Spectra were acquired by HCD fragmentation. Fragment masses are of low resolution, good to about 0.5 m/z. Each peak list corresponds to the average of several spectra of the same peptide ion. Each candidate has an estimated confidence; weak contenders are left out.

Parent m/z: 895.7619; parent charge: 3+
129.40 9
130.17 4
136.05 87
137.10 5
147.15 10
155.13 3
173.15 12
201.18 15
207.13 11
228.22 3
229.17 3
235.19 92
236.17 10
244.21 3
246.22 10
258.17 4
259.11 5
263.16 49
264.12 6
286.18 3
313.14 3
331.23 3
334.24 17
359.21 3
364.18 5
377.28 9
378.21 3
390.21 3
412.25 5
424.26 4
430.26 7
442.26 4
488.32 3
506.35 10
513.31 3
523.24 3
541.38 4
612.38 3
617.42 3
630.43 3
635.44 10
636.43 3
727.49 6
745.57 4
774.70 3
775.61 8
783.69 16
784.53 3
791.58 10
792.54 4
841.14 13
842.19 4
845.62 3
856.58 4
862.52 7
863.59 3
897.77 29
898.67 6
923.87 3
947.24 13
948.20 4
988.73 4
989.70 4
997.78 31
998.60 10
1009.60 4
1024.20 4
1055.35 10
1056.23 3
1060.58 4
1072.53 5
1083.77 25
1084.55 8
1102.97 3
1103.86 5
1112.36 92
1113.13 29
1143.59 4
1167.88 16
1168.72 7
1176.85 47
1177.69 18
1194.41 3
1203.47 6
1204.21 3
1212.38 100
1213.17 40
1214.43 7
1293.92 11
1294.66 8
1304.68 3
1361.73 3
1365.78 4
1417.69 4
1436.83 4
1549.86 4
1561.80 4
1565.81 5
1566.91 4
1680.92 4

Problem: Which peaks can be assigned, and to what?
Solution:
147.15,y1
246.22,y2
377.28,y3
506.35,y4
635.44,y5
791.58,y7
862.52,y8
1009.60,y9
1294.66,y11
1365.78,y12
1436.83,y13
1565.81,y14
783.69,y14²⁺
1680.92,y15
841.14,y15²⁺
897.77,y16²⁺
947.24,y17²⁺
997.78,y18²⁺
1055.35,y19²⁺
1083.77,y20²⁺
1112.36,y21²⁺
1176.85,y22²⁺
1212.38,y23²⁺
1293.92,y24²⁺
263.16,b2
334.24,b3
228.22,y2-H2O
488.32,y4-H2O
617.42,y5-H2O
1167.88,y22-H2O²⁺
235.19,a2
136.05,imm Y
378.21,y3+i
636.43,y5+i
792.54,y7+i
863.59,y8+i
1566.91,y14+i

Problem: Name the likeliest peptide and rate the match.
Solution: VYAEGGDTVLDEAAREFAGVEEMVK, 0.99